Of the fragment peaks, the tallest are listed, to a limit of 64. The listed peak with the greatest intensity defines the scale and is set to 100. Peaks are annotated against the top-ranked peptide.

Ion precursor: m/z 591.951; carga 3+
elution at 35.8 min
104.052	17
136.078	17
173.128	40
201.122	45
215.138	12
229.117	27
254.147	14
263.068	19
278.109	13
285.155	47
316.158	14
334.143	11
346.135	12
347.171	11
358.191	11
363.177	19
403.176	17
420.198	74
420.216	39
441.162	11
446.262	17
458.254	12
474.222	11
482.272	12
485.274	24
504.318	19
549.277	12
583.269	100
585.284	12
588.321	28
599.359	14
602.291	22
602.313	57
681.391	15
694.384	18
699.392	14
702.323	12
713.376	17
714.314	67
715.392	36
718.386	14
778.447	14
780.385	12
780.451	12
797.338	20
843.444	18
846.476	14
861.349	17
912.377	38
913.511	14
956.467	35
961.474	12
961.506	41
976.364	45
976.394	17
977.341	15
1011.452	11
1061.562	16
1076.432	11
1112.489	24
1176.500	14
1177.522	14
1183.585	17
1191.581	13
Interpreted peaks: 363.177 (y3 +GMR) | 420.198 (y4 +G) | 583.269 (y5 +Y) | 714.314 (y6 +M) | 861.349 (y7 +M[Oxidation]) | 976.364 (y8 +D) | 1176.500 (y10 +TV) | 201.122 (b2 +TV) | 485.274 (b5 +VGQ) | 699.392 (b7 +IT) | 913.511 (b9 +VD) | 1191.581 (b11 +M[Oxidation]M) | 403.176 (y4-NH3) | 912.377 (y8-CH4SO) | 1112.489 (y10-CH4SO) | 681.391 (b7-H2O) | 780.451 (b8-H2O) | 173.128 (a2) | 285.155 (internal VGQ) | 104.052 (imm. M) | 136.078 (imm. Y)
Peptide matches:
  TVVGQITVDM[Oxidation]MYGGMR - highly likely
Elemental formula: C74H124N20O24S3
Observed mass: 1772.831 Da
Stretches of unproven order: T1-V2, V3-Q5, G14-R16

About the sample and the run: Taxonomy: Mus musculus. Conditions of this sample: run type: fraction series; material: cardiac mitochondria; extract: SDS-PAGE in-gel tryptic digest. For digestion, trypsin was used. The instrument was TripleTOF 5600.